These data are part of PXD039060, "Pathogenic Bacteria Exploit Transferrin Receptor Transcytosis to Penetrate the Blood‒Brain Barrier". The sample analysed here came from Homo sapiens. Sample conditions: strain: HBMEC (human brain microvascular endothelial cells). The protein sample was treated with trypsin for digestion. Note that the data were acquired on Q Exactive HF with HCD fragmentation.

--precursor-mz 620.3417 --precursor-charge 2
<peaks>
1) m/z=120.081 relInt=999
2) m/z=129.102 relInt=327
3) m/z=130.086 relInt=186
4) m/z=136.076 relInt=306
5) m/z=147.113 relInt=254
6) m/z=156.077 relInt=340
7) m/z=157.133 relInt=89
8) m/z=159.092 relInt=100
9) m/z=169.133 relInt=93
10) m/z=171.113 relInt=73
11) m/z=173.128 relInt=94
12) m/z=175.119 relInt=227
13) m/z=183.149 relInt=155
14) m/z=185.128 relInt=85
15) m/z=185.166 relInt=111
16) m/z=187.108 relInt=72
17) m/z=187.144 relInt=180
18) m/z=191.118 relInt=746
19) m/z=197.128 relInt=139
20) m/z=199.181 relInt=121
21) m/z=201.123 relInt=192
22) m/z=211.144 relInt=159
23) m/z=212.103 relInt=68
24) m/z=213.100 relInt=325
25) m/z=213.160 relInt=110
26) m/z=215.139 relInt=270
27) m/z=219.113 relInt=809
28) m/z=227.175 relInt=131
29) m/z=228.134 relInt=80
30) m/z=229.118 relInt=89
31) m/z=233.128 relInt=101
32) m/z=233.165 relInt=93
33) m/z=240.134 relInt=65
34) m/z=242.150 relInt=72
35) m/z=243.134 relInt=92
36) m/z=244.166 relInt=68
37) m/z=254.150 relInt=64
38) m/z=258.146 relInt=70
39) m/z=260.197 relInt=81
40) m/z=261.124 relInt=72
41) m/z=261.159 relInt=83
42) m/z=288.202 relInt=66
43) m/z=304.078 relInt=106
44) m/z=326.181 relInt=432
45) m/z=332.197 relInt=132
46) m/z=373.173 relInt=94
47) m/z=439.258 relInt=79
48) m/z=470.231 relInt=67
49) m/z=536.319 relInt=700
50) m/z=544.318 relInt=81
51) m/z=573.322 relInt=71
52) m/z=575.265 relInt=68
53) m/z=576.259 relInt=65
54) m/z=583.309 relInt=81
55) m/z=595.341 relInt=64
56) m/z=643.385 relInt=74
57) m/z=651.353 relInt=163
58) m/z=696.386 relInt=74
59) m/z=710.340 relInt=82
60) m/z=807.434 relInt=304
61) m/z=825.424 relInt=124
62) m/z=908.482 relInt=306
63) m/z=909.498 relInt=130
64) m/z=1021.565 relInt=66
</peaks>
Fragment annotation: y(1) +H at 156.077; y(2) +G at 213.100; y(3) +L at 326.181; y(5) +PI at 536.319; y(6) +D at 651.353; y(8) +GV at 807.434; y(9) +T at 908.482; y(10) +L at 1021.565; b(2) +AF at 219.113; b(3) +L at 332.197; a(2) at 191.118; internal LG at 171.113; internal PI-CO at 183.149; internal LT-CO at 187.144; internal LT-H2O at 197.128; internal IL-CO at 199.181; internal PI at 211.144; internal LT at 215.139; internal IL at 227.175; internal FL-CO at 233.165; internal TGV-H2O at 240.134; internal TGV at 258.146; internal FL at 261.159; internal TGVD at 373.173; internal DPIL at 439.258; immonium F at 120.081
Plausible peptides: {"AFLTGVDPILGH": "99%"}
PTMs: none
Formula: C58H90N14O16
Intensity explained: 63%
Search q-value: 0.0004